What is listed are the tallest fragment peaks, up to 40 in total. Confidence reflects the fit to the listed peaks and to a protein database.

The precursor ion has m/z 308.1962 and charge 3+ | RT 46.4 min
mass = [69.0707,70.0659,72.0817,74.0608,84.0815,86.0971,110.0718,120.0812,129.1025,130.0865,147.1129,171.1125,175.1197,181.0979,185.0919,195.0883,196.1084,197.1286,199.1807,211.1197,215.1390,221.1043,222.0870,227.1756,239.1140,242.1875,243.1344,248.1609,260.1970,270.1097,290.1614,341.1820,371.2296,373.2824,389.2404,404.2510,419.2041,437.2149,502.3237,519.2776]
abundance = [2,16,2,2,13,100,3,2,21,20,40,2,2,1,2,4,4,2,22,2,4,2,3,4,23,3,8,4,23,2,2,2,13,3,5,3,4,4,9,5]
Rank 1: THPTLIIK
Confidence in the match: confident
Mods: none
Calculated mass: 921.5648 Da
Precursor mass error: +2.2 ppm
Backbone bonds with an ion: 5 of 7
Residues whose order the peaks leave open: T1-H2, P3-T4
Fragment ions:
70.07 immonium P
74.06 y1^2
84.08 immonium K-NH3
86.10 immonium L/I
110.07 immonium H
129.10 y1-H2O
130.09 y1-NH3
147.11 y1
197.13 internal TL-H2O
199.18 internal LI-CO
211.12 a2
215.14 internal TL
221.10 b2-H2O
227.18 internal LI
239.11 b2
242.19 y2-H2O
260.20 y2
373.28 y3
419.20 b4-H2O
437.21 b4

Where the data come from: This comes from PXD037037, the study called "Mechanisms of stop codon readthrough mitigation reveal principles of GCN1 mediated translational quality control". Species listed for the study: Caenorhabditis elegans and Homo sapiens. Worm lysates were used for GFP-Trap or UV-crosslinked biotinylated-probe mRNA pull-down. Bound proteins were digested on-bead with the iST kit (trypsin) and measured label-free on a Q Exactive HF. Cleaved with trypsin. Spectra were recorded on Q Exactive HF using HCD fragmentation.